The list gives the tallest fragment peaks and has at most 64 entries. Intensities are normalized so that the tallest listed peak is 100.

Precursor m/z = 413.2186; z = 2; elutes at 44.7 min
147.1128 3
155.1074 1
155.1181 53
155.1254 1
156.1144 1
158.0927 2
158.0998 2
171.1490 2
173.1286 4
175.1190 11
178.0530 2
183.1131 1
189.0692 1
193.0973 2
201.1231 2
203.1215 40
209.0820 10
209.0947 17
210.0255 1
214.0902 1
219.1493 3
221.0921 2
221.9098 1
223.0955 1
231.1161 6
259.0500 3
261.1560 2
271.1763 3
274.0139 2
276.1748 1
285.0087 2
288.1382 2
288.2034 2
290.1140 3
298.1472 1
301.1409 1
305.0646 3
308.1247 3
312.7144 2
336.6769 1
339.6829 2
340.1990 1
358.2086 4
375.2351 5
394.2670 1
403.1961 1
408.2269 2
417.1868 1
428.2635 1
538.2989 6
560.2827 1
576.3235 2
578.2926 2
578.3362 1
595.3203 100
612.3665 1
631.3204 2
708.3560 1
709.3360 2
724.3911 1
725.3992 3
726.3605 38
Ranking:
1. VMGYSIR - confident
Elemental formula: C36H60N10O10S
Theoretical neutral mass: 824.4215 Da
Mass error: +1.4 ppm
Explained intensity: 64%
Bond coverage: 6 of 6
Protein: Iduronate 2-sulfatase (Ids, Q08890)
Protein's organism: Mus musculus
Order not fixed by the main ion series: none
What each peak is:
595.3203	y5
203.1215	a2
726.3605	y6
175.1190	y1
538.2989	y4
231.1161	b2
375.2351	y3
358.2086	y3-17
173.1286	int(SI-28)
271.1763	y2-17
290.1140	int(GYS-18)
308.1247	int(GYS)
158.0927	y1-17
578.2926	y5-17
201.1231	int(SI)
288.2034	y2
709.3360	y6-17
288.1382	b3
221.0921	int(GY)
193.0973	int(GY-28)
189.0692	int(MG)
708.3560	y6-18
183.1131	int(SI-18)

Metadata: Sampled organism(s): Mus musculus. The sample: material: cerebrospinal fluid. Cleavage enzyme: trypsin. Data were collected with HCD fragmentation on Q Exactive HF.